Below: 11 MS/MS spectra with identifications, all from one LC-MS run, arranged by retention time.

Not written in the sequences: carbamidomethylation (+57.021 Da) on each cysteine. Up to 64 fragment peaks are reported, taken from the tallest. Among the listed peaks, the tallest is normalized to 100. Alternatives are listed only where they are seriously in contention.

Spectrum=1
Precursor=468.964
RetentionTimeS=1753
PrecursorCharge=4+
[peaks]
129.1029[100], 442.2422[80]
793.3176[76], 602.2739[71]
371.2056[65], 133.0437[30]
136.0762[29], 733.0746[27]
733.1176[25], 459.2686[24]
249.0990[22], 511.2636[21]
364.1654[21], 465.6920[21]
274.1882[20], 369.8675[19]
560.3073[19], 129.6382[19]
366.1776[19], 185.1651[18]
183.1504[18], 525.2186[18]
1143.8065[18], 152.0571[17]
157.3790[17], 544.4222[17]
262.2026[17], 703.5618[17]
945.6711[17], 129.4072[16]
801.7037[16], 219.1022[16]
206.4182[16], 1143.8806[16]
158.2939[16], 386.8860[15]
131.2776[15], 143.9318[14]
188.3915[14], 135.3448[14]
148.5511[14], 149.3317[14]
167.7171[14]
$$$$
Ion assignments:
364.17,y3 +CGK
793.32,y7
465.69,y8²⁺ +H
371.21,b3 +VRD
442.24,b4 +A
602.27,b5 +C
129.10,y1-H2O
366.18,internal-VEH
133.04,immonium C(cam)
Peptide call: VRDACIVEHGEENCGK
Est. probability: 0.90
Theoretical neutral mass: 1871.8254 Da
Order not shown by the fragments: V1-D3, I6-E8, G10-N13, C14-K16

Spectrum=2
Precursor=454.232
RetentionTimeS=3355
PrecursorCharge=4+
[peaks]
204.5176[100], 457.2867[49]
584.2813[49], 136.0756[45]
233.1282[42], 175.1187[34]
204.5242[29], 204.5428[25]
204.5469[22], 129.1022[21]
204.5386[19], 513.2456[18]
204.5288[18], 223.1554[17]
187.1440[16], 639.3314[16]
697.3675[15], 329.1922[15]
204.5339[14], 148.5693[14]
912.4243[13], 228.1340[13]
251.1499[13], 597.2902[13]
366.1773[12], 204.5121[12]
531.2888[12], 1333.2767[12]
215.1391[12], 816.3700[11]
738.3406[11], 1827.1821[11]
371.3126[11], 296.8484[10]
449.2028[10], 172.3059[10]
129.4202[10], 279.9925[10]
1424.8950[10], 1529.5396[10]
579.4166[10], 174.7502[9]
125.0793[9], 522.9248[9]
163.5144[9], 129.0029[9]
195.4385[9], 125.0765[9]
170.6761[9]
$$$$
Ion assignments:
175.12,y1 +R
329.19,y3 +PG
251.15,b2 +HI
366.18,b3 +D
513.25,b4 +F
584.28,b5 +A
697.37,b6 +L
639.33,y7-NH3
223.16,a2
136.08,immonium Y
Peptide call: HIDFALNSPYGGGRPGR
Est. probability: 0.90
Theoretical neutral mass: 1812.9020 Da
Order not shown by the fragments: H1-I2, N7-R14, P15-G16

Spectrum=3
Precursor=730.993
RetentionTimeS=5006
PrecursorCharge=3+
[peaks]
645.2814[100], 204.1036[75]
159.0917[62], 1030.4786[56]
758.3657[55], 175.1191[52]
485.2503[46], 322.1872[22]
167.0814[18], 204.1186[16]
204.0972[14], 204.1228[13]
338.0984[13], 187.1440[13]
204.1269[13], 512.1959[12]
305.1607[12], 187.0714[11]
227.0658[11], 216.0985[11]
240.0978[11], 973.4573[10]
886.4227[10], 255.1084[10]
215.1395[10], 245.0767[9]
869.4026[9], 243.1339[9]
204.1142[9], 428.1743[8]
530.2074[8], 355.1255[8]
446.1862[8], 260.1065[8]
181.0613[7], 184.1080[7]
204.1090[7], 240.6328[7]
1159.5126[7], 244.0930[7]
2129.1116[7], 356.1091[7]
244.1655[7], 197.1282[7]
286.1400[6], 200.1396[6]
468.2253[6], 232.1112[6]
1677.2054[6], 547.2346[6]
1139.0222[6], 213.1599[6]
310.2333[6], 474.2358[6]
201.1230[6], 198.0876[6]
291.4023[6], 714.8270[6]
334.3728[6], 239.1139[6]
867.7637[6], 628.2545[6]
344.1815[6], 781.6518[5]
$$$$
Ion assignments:
175.12,y1 +R
322.19,y2 +F
485.25,y3 +Y
645.28,y4 +C
758.37,y5 +I
886.42,y6 +Q
973.46,y7 +S
1030.48,y8 +G
1159.51,y9 +E
260.11,b2 +QM
446.19,b3 +W
547.23,b4 +T
305.16,y2-NH3
468.23,y3-NH3
628.25,y4-NH3
869.40,y6-NH3
428.17,b3-H2O
530.21,b4-NH3
232.11,a2
187.07,internal-EG
187.14,internal-TL-CO
197.13,internal-TL-H2O
198.09,internal-SQ-H2O
215.14,internal-TL
216.10,internal-SQ
227.07,internal-DE-H2O
243.13,internal-LE
244.09,internal-QD
245.08,internal-DE
344.18,internal-TLE
159.09,immonium W
Peptide call: QMWTLEQDEGSQICYFR
Est. probability: 0.99
Theoretical neutral mass: 2189.9510 Da
Order not shown by the fragments: Q1-M2, L5-D8

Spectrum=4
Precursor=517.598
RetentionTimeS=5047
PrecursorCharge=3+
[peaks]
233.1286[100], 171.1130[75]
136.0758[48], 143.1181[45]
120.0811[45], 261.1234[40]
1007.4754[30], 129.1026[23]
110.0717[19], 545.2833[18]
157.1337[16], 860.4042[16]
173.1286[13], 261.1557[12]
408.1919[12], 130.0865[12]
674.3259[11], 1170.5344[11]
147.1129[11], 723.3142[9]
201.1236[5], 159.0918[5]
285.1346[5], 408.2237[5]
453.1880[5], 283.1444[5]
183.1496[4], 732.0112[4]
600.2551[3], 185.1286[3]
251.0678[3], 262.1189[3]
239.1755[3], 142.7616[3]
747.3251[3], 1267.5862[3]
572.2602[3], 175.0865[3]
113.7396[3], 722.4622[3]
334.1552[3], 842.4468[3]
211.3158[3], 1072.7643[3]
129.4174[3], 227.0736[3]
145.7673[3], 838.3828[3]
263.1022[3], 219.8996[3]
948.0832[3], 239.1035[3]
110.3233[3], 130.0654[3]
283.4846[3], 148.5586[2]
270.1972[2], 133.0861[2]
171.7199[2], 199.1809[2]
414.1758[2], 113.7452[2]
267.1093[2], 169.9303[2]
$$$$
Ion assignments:
147.11,y1 +K
261.16,y2 +N
408.22,y3 +F
545.28,y4 +H
674.33,y5 +E
860.40,y6 +W
1007.48,y7 +F
1170.53,y8 +Y
1267.59,y9 +P
171.11,b2 +VA
129.10,y1-H2O
130.09,y1-NH3
143.12,a2
157.13,internal-AI-CO
185.13,internal-AI
233.13,internal-PY-CO
261.12,internal-PY
262.12,internal-FN
267.11,internal-EH
285.13,internal-HF
334.16,internal-FW
408.19,internal-PYF
414.18,internal-EHF
453.19,internal-WEH
600.26,internal-FWEH
723.31,internal-PYFWE
110.07,immonium H
120.08,immonium F
136.08,immonium Y
159.09,immonium W
Peptide call: VAIPYFWEHFNK
Est. probability: 0.99
Theoretical neutral mass: 1549.7718 Da
Order not shown by the fragments: V1-A2

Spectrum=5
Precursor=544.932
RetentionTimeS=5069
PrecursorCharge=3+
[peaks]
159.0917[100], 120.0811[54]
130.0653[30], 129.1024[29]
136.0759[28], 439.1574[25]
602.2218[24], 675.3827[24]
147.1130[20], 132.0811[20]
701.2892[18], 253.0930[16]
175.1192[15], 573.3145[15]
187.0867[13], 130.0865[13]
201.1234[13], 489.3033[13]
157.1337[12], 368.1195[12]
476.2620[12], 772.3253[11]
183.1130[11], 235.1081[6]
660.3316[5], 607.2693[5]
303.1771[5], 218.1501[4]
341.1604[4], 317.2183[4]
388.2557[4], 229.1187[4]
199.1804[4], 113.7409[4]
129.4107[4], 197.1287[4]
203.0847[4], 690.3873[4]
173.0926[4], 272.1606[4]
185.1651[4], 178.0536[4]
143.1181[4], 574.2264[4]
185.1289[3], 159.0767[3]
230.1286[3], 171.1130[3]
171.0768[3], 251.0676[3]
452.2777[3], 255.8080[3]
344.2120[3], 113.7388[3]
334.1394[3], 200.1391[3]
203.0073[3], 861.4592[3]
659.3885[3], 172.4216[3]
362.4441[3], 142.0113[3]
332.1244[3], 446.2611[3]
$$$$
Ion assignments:
147.11,y1 +K
218.15,y2 +A
317.22,y3 +V
388.26,y4 +A
489.30,y5 +T
675.38,y6 +W
861.46,y7 +W
253.09,b2 +DH
368.12,b3 +D
439.16,b4 +A
602.22,b5 +Y
701.29,b6 +V
772.33,b7 +A
129.10,y1-H2O
130.09,y1-NH3
200.14,y2-H2O
201.12,y2-NH3
574.23,a5
143.12,internal-VA-CO
171.11,internal-VA
173.09,internal-TA
235.11,internal-AY
272.16,internal-TAV
136.08,immonium Y
159.09,immonium W
Peptide call: DHDAYVAWWTAVAK
Est. probability: 0.99
Theoretical neutral mass: 1631.7732 Da
Order not shown by the fragments: D1-H2

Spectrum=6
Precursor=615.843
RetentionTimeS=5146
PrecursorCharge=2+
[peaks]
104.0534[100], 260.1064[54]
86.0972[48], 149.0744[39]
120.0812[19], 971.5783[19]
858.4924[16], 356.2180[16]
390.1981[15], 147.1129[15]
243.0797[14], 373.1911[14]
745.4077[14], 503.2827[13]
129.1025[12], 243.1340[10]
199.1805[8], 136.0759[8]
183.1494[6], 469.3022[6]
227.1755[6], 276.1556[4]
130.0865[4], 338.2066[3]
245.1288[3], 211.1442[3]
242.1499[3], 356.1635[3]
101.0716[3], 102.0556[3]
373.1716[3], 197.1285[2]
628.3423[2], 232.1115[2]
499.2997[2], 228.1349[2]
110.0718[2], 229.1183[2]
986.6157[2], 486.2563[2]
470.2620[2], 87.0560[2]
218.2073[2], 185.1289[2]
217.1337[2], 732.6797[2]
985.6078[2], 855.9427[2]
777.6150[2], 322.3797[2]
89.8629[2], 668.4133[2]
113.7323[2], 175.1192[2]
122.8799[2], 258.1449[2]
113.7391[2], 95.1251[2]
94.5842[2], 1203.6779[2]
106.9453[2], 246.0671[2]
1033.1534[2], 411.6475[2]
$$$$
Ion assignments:
147.11,y1 +K
276.16,y2 +E
390.20,y3 +N
503.28,y4 +L
745.41,y6 +EI
858.49,y7 +L
971.58,y8 +L
260.11,b2 +MQ
373.19,b3 +L
129.10,y1-H2O
130.09,y1-NH3
258.14,y2-H2O
373.17,y3-NH3
486.26,y4-NH3
243.08,b2-NH3
356.16,b3-NH3
232.11,a2
199.18,internal-LL-CO
227.18,internal-LL
228.13,internal-LN
242.15,internal-QL
243.13,internal-LE
338.21,internal-LLE-H2O
356.22,internal-LLE
469.30,internal-LLEI
470.26,internal-EILN
86.10,immonium L/I
87.06,immonium N
101.07,immonium Q
102.06,immonium E
104.05,immonium M
Peptide call: MQLLEILNEK
Est. probability: 0.99
Theoretical neutral mass: 1229.6690 Da
Order not shown by the fragments: M1-Q2, E5-I6

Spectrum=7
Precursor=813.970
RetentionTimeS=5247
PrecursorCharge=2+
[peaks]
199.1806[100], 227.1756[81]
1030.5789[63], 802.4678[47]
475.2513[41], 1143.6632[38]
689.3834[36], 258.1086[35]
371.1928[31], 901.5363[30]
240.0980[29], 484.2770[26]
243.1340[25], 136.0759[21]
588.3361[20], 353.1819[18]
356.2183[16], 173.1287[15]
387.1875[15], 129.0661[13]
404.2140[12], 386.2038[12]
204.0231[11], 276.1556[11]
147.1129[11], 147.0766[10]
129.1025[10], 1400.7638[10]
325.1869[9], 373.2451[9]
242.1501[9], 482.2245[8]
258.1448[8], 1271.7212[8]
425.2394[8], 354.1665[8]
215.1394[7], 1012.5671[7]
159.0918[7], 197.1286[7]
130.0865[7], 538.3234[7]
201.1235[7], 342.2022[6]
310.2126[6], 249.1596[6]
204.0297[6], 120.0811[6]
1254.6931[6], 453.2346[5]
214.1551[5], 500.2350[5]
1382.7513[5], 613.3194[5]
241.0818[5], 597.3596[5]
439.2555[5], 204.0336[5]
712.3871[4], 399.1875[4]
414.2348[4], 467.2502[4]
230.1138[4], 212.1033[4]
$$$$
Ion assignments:
147.11,y1 +K
276.16,y2 +E
404.21,y3 +Q
475.25,y4 +A
588.34,y5 +L
689.38,y6 +T
802.47,y7 +L
901.54,y8 +V
1030.58,y9 +E
1143.66,y10 +I
1271.72,y11 +Q
1400.76,y12 +E
227.18,b2 +LL
356.22,b3 +E
484.28,b4 +Q
597.36,b5 +I
129.10,y1-H2O
130.09,y1-NH3
258.14,y2-H2O
386.20,y3-H2O
387.19,y3-NH3
1012.57,y9-H2O
1254.69,y11-NH3
1382.75,y12-H2O
467.25,b4-NH3
199.18,a2
197.13,internal-LT-H2O
214.16,internal-QI-CO
215.14,internal-LT
230.11,internal-EQ-CO
240.10,internal-EQ-H2O
242.15,internal-QI
243.13,internal-LE
258.11,internal-EQ
342.20,internal-IEV
353.18,internal-LEQ-H2O
371.19,internal-LEQ
414.23,internal-TLAQ
500.24,internal-EQIE
Peptide call: LLEQIEVLTLAQEK
Est. probability: 0.99
Theoretical neutral mass: 1625.9240 Da
Order not shown by the fragments: none

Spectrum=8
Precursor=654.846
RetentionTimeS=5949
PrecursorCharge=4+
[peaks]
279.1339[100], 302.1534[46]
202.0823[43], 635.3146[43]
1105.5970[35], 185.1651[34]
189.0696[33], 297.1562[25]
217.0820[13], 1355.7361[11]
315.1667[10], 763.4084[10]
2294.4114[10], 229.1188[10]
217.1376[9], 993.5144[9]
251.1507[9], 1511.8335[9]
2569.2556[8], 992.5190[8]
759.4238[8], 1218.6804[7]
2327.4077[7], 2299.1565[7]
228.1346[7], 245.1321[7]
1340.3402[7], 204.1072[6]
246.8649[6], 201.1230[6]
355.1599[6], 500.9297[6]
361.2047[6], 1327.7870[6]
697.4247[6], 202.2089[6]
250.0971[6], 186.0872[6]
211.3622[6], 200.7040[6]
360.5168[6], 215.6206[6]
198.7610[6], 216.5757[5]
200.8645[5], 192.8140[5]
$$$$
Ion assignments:
635.31,y5
763.41,y6 +K
992.52,y8 +TQ
1105.60,y9 +L
1218.68,y10 +I
1355.74,y11 +H
202.08,b2 +NS
315.17,b3 +I
297.16,b3-H2O
355.16,b4-NH3
302.15,internal-IGM
993.51,y8 isotope
Peptide call: NSIGMIVSSSWVHILTQKPSFER
Est. probability: 0.90
Theoretical neutral mass: 2615.3530 Da
Order not shown by the fragments: N1-S2, G4-V12, T16-Q17, P19-R23

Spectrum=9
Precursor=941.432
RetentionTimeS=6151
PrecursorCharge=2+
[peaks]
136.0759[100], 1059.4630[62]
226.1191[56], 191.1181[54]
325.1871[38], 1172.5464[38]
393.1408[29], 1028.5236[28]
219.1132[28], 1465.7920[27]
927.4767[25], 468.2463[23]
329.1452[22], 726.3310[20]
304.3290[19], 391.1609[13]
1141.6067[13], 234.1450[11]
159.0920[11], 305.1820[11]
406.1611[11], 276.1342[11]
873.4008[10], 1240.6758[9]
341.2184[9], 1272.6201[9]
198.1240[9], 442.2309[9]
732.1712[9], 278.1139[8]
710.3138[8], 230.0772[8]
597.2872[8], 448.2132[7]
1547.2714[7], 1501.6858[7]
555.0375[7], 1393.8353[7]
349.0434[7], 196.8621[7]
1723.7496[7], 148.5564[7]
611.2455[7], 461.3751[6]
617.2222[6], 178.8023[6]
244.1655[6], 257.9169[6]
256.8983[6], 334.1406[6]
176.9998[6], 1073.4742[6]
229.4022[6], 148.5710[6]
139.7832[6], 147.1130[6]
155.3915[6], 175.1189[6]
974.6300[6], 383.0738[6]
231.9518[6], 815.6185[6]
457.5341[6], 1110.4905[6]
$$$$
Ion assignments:
147.11,y1 +K
234.15,y2 +S
305.18,y3 +A
468.25,y4 +Y
597.29,y5 +E
726.33,y6 +E
873.40,y7 +F
1059.46,y9 +GE
1172.55,y10 +L
219.11,b2 +AF
611.25,b5 +YND
710.31,b6 +V
191.12,a2
230.08,internal-ND
278.11,internal-YN
329.15,internal-NDV
334.14,internal-GEF
393.14,internal-YND
406.16,internal-EFE
442.23,internal-NDVL
136.08,immonium Y
Peptide call: AFYNDVLGEFEEYASK
Est. probability: 0.99
Theoretical neutral mass: 1880.8469 Da
Order not shown by the fragments: A1-F2, Y3-D5, G8-E9

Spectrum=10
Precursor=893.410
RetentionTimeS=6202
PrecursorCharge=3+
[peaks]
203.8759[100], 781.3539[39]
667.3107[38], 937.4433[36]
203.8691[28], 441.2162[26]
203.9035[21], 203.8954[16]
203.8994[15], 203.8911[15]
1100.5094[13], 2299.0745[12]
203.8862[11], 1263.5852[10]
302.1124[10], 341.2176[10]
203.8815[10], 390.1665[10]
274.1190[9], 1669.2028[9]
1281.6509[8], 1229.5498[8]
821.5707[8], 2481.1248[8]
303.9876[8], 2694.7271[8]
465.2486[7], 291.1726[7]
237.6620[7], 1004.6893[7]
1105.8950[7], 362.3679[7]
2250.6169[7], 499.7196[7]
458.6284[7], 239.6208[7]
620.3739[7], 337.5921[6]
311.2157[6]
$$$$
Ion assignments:
441.22,y3 +YMK
667.31,y5 +PE
781.35,y6 +N
937.44,y8 +GV
1100.51,y9 +Y
1229.55,y10 +E
1263.59,b11
390.17,internal-PEY
Peptide call: TPFFENLEGIDWEYGVNPEYMK
Est. probability: 0.90
Theoretical neutral mass: 2677.2047 Da
Order not shown by the fragments: T1-D11, G15-V16, P18-E19, Y20-K22

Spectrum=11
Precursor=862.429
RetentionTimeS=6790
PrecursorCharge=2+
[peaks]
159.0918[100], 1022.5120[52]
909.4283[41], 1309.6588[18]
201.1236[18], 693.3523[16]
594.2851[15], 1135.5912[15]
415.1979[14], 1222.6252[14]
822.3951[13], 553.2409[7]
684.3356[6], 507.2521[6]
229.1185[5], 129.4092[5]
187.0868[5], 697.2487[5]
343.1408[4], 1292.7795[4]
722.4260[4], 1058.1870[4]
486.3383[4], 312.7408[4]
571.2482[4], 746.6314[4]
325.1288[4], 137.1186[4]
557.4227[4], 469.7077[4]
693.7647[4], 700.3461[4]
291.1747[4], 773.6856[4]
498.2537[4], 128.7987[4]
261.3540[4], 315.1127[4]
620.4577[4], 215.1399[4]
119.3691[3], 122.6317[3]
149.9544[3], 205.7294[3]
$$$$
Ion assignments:
507.25,y5
594.29,y6 +S
693.35,y7 +V
822.40,y8 +E
909.43,y9 +S
1022.51,y10 +L
1135.59,y11 +I
1222.63,y12 +S
1309.66,y13 +S
229.12,b2 +DL
415.20,b3 +W
571.25,b5-H2O
684.34,b6-H2O
201.12,a2
159.09,immonium W
Peptide call: DLWSSILSEVSSSASR
Est. probability: 0.99
Theoretical neutral mass: 1722.8424 Da
Order not shown by the fragments: D1-L2, S12-R16

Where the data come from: Proteins were digested with trypsin. The experiment used Q Exactive as its mass spectrometer.